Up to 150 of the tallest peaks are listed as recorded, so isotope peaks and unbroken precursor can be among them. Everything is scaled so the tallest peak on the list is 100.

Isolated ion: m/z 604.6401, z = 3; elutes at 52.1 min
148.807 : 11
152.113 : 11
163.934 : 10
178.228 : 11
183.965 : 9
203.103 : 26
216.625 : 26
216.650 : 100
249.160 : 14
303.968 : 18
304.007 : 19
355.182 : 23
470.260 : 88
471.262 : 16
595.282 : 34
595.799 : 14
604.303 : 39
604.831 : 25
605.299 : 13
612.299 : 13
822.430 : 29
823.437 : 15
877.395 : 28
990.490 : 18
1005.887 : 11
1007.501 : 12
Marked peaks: 355.18 = b7++ | 470.26 = y4+ | 471.26 = y4+ M+1 | 595.28 = b6-NH3+ | 612.30 = b6+ | 822.43 = b8+ | 823.44 = b8+ M+1 | 877.40 = y7+ | 990.49 = y8+
Top candidate: GKEPEAPILYEDPPEK (confidence 90%)
PTMs: none | Theoretical neutral mass: 1810.8989 Da | Mass error: -0.2 ppm | Source protein: DNA repair nuclease APEX1 (apex1, A0MTA1) | Residues: 29-44 | Organism: Danio rerio | Residues the ladder does not order: G1-A6, Y10-D12, P13-K16

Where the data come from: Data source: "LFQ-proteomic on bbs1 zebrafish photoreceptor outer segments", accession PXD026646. The sample under study is from Danio rerio. Recorded for this sample: material: photoreceptor outer segments (retina); genotype: bbs1 knockout; time: adult, 5 months; extract: sucrose gradient enriched outer segments. Protease for the digest: trypsin. The fragmentation method was HCD, and the measurements were made on Q Exactive HF.